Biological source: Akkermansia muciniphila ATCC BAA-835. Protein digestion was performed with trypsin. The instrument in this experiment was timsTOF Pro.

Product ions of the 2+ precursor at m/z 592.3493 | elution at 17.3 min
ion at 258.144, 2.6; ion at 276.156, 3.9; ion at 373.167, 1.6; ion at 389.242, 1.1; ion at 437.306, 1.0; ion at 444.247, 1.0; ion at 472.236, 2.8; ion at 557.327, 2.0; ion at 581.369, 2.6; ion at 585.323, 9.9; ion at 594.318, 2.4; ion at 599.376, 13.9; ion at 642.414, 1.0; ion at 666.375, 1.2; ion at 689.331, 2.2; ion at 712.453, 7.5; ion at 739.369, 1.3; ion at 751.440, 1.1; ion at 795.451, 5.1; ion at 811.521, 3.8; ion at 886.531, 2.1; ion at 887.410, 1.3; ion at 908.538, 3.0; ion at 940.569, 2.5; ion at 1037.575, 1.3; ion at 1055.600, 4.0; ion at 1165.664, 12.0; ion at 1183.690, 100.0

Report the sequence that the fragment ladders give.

The precursor appears at m/z 592.3493 with charge 2+; its neutral mass is 1182.684 Da.

y series read C-terminus first; origin at water plus a proton (19.018):
y2 276.156: +257.138 = a gap that could be E + K, or R + T
y3 389.242: +113.086 = L/I
y5 599.376: +210.134 = a gap that could be L/I + P
y6 712.453: +113.077 = L/I
y7 811.521: +99.068 = V
y8 940.569: +129.048 = E
y9 1055.600: +115.031 = D
How far from the last y ion to MH+? 128.09 = K

Starting from a proton (1.007), the b series reads from the N-terminus:
b 373.167: +372.160 = possibly W + W
b 472.236: +99.069 = V
b 585.323: +113.087 = L/I
b 795.451: +210.128 = a gap that could be L/I + P
b 908.538: +113.087 = L/I
b 1037.575: +129.037 = E
MH+ - H2O - last b ion: 128.11 = K

That gives KDEVL(210.128 Da)LEK; these steps do not settle the rest. Any L could be I.

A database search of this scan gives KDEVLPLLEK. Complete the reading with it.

210.128 Da is PL, whose residues add up to 210.137.
Total: 1182.686 Da calculated, 1182.684 Da from the precursor.

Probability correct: 0.99
Assigned peaks: y2 at 276.156, y3 at 389.242, y5 at 599.376, y6 at 712.453, y7 at 811.521, y8 at 940.569, y9 at 1055.600, b3 at 373.167, b4 at 472.236, b5 at 585.323, b7 at 795.451, b8 at 908.538, b9 at 1037.575, y2-18 at 258.144, y5-18 at 581.369, a5 at 557.327, parent at 1183.690, internal LPLL at 437.306